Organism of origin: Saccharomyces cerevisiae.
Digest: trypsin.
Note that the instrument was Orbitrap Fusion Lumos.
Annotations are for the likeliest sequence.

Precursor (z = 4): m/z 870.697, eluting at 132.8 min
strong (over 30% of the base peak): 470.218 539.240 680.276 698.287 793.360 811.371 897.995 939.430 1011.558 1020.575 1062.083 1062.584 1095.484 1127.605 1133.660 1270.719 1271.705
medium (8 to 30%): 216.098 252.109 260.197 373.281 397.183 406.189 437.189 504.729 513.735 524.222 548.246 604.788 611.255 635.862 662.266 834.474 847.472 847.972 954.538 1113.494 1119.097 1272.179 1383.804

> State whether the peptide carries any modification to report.
Negative.

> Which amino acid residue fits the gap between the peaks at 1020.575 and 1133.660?
Observed 113.085, residue mass 113.084, matched to leucine or isoleucine (L/I).

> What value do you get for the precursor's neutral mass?
Multiplying (m/z − 1.00728) by 4 gives a neutral mass of 3478.759 Da.

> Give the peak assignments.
{"680.28": "b7-H2O", "698.29": "b7", "811.37": "b8", "1062.58": "y18++ iso1", "1020.58": "y9", "793.36": "b8-H2O", "1062.08": "y18++", "1127.61": "y19++", "1270.72": "y11", "1095.48": "b11-H2O", "1133.66": "y10", "470.22": "b9++", "939.43": "b9", "1011.56": "y17++", "898.00": "y15++", "834.47": "y7", "252.11": "b2", "548.25": "b11-H2O++", "504.73": "b10-H2O++", "397.18": "b8-H2O++", "847.97": "y14++ iso1", "260.20": "y2", "216.10": "int(QS)", "437.19": "b4", "954.54": "y16++", "1383.80": "y12", "611.26": "b6", "847.47": "y14++", "373.28": "y3", "1119.10": "y19-NH3++", "604.79": "b12-H2O++", "635.86": "y11++", "524.22": "b5", "513.74": "b10++", "1113.49": "b11", "406.19": "b8++"}

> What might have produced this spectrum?
NHGQSSSIQSSLMTNLTYFLHLSVFNAELLK
Confidence in the match: 0.98
Could also be: n/a

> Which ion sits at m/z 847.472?
m/z 847.472 = y14++; the last 14 residues (YFLHLSVFNAELLK), charge 2+.

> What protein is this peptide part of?
Condensin complex subunit 1 (YCS4, Q06156), residues 229 to 259.

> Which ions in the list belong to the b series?
b2, b4, b5, b6, b7, b8, b9, b10 and b11.

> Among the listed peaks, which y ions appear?
y2, y3, y7, y9, y10, y11, y12, y14, y15, y16, y17, y18 and y19.